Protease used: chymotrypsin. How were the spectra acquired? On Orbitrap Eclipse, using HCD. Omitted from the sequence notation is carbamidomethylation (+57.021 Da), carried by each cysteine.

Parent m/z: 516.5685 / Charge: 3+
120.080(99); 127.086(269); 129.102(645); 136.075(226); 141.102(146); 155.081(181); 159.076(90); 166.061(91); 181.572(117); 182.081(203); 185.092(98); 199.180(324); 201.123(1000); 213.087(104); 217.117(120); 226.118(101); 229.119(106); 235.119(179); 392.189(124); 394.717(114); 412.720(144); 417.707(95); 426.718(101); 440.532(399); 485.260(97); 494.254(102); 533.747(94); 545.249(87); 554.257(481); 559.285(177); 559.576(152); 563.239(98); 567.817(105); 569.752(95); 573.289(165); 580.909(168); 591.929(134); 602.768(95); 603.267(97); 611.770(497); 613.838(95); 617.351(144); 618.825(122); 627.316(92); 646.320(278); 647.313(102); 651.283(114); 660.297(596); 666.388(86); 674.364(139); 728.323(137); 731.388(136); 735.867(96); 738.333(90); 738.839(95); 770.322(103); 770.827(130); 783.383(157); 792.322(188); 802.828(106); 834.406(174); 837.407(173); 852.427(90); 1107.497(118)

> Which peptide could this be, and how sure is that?
DIPDGTDCHRKAY
Probability: 99%

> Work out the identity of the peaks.
136.075 (Imm-Y), 182.081 (y1+), 201.123 (a2+), 229.119 (b2+), 417.707 (y6++), 440.532 (y11+++), 545.249 (y9-H2O++), 554.257 (y9++), 602.768 (y10-H2O++), 603.267 (y10-H2O++ isotope), 611.770 (y10++), 660.297 (y11++), 834.406 (y6+), 1107.497 (y9+)